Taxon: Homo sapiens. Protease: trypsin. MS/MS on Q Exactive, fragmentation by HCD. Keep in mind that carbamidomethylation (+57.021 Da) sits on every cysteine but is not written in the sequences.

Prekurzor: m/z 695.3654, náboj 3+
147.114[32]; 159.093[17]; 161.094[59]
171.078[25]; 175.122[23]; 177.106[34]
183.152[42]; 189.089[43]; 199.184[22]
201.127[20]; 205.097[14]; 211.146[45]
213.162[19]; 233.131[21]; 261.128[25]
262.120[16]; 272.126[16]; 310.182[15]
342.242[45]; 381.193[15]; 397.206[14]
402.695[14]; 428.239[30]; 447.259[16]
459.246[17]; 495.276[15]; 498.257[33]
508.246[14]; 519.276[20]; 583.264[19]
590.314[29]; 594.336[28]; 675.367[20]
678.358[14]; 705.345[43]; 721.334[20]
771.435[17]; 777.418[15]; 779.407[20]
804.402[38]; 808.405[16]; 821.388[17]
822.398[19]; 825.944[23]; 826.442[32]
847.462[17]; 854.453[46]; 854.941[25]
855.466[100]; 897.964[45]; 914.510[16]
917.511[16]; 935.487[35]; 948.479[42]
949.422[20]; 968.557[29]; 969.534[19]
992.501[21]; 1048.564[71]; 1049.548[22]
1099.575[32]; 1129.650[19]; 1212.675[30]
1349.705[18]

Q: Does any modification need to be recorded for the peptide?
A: No modification to report.

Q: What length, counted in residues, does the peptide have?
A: 19 residues long.

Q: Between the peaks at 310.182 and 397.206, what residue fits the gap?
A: Observed difference: 87.024. Matching residue: serine (S). Residue mass: 87.032.

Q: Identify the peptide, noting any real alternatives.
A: TSTSGPGFHLMLPFITSYK
Posterior probability: 99%
Other contenders: none close

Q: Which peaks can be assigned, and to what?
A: 147.114 [y1] | 161.094 [a2] | 171.078 [b2-H2O] | 189.089 [b2] | 272.126 [b3-H2O] | 310.182 [y2] | 397.206 [y3] | 428.239 [y7^2] | 495.276 [int. HLML] | 498.257 [y4] | 675.367 [y11^2] | 777.418 [y13^2] | 825.944 [y14^2] | 826.442 [y14^2+i] | 854.453 [y15^2] | 855.466 [y7] | 897.964 [y16^2] | 948.479 [y17^2] | 968.557 [y8] | 1099.575 [y9] | 1212.675 [y10] | 1349.705 [y11]

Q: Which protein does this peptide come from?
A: Erlin-2 (ERLIN2, O94905), residues 42 to 60.